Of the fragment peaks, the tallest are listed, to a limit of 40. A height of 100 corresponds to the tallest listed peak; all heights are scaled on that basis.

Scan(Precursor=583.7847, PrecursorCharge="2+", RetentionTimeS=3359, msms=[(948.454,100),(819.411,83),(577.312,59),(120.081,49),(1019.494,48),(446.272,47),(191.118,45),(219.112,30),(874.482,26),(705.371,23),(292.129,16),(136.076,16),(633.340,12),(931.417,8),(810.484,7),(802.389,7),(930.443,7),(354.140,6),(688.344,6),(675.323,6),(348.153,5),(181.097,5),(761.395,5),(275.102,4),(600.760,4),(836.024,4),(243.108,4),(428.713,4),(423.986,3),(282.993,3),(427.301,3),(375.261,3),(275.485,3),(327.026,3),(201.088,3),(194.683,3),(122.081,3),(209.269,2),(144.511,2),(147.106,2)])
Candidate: FAENQMGRTL
Conf.: 0.99
Molecular formula: C49H79N15O16S
Precursor error: -0.1 ppm
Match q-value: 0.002
Neutral mass: 1165.555 Da
Stretches of unproven order: G7-L10
Fragment ions: 120.081: Imm-F | 191.118: a2 | 201.088: internal AE | 219.112: b2 | 243.108: internal NQ | 348.153: b3 | 446.272: y4 | 577.312: y5 | 688.344: y6-NH3 | 705.371: y6 | 802.389: y7-NH3 | 819.411: y7 | 930.443: y8-H2O | 948.454: y8 | 1019.494: y9

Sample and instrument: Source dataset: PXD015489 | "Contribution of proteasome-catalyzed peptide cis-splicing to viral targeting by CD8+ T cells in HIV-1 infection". Species sampled: Homo sapiens. Experimental condition: strain: CD4.221 HLA-C*03:03 transfectant; material: B cell line cells; treatment: HIV-1 NL4-3 infection; extract: HLA class I-bound peptides (W6/32 immunoprecipitation). The peptides went into the measurement without being digested by a protease. For these measurements the instrument was Orbitrap Fusion Lumos.